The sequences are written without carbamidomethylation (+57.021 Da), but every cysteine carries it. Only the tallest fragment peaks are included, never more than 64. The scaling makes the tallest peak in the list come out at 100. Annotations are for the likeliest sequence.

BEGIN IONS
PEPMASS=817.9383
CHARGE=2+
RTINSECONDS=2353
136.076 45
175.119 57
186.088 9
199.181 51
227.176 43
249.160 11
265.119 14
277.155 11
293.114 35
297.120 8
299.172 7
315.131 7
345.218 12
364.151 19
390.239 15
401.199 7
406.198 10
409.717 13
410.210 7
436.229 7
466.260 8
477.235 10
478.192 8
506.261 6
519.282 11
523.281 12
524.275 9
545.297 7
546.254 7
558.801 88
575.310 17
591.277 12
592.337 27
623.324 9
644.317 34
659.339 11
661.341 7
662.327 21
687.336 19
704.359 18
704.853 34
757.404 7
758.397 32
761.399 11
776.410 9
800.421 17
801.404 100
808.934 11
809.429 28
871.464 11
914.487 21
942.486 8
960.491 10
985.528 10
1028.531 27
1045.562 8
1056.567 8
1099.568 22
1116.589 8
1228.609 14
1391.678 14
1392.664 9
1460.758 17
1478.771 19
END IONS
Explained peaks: 175.119 y1 +R, 592.337 y4 +NFR, 409.717 y6^2 +PE, 466.260 y7^2 +L, 1045.562 y8 +N, 523.281 y8^2, 1116.589 y9 +A, 558.801 y9^2, 623.324 y10^2 +E, 704.853 y11^2 +Y, 761.399 y12^2 +L, 227.176 b2 +LL, 390.239 b3 +Y, 519.282 b4 +E, 704.359 b6 +AN, 1460.758 b12, 575.310 y4-17, 801.404 y6-17, 1028.531 y8-17, 1099.568 y9-17, 1228.609 y10-17, 1391.678 y11-17, 687.336 b6-17, 800.421 b7-17, 199.181 a2, 808.934 prec-18^2, 809.429 prec-17^2, 186.088 int(AN), 249.160 int(LY-28), 265.119 int(YE-28), 277.155 int(LY), 293.114 int(YE), 297.120 int(EAN-18), 299.172 int(ANL), 315.131 int(EAN), 364.151 int(YEA), 406.198 int(LYE), 477.235 int(LYEA), 478.192 int(YEAN), 644.317 int(PENFR), 136.076 imm Y
Suggested sequence: LLYEANLPENFRR [99%]
Chemical formula: C74H115N21O21; Mass error: +2.7 ppm; Intensity explained: 78%; Bond coverage: 9 of 12; Protein: Stromal membrane-associated protein 1 (SMAP1, Q8IYB5); Protein positions: 96-108; Taxon: Homo sapiens; Precursor neutral mass: 1633.862 Da

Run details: The sample material stems from Homo sapiens. Digest: trypsin. These are HCD spectra.